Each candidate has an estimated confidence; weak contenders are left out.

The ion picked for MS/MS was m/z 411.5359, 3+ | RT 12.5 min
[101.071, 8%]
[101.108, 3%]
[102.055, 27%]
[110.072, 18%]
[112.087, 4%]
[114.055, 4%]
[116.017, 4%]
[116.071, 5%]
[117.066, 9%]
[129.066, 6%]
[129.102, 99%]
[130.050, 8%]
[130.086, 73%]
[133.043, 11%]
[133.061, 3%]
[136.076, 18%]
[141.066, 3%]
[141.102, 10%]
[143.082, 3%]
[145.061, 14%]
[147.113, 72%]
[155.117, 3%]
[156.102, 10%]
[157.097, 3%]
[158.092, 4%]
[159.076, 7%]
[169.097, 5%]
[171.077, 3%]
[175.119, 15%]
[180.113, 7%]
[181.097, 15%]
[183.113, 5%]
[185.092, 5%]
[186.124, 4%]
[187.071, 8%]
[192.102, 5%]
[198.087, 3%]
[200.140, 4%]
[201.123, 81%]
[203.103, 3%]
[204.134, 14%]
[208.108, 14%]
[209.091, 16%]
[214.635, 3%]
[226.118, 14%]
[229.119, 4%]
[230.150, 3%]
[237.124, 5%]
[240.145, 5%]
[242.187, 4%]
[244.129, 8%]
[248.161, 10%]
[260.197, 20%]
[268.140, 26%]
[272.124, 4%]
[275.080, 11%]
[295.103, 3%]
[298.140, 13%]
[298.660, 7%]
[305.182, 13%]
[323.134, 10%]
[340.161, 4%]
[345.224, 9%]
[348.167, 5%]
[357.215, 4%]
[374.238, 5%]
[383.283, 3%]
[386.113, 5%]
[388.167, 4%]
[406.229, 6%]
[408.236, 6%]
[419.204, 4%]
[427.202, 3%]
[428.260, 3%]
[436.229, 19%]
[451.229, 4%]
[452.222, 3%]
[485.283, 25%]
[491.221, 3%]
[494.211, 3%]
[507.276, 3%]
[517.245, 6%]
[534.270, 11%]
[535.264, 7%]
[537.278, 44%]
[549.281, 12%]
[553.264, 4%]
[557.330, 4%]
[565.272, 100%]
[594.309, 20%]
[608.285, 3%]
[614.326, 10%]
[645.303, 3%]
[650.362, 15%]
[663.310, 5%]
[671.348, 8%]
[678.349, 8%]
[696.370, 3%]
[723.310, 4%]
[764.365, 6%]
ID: QPDKTEC(+57.02)NLK
Confidence in the match: very strong
Chemical formula: C50H85N15O19S
Mass error: -0.7 ppm
Explained intensity: 35%
Bonds covered: 7 of 9
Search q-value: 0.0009
Observed mass: 1231.586 Da
Annotated peaks: 147.113 -> y1, 260.197 -> y2, 374.238 -> y3, 534.270 -> y4, 663.310 -> y5, 764.365 -> y6, 226.118 -> b2, 129.102 -> y1-18, 130.086 -> y1-17, 242.187 -> y2-18, 357.215 -> y3-17, 517.245 -> y4-17, 645.303 -> y5-18, 208.108 -> b2-18, 209.091 -> b2-17, 323.134 -> b3-18, 451.229 -> b4-18, 553.264 -> b5-17, 101.071 -> a1, 388.167 -> C(+57.02)NL internal, 101.108 -> immonium K, 102.055 -> immonium E, 133.043 -> immonium C(cam)

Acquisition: The sample is from Drosophila melanogaster. The sample: extract: affinity pull-down. The protein sample was treated with trypsin for digestion. Acquired on Q Exactive with HCD.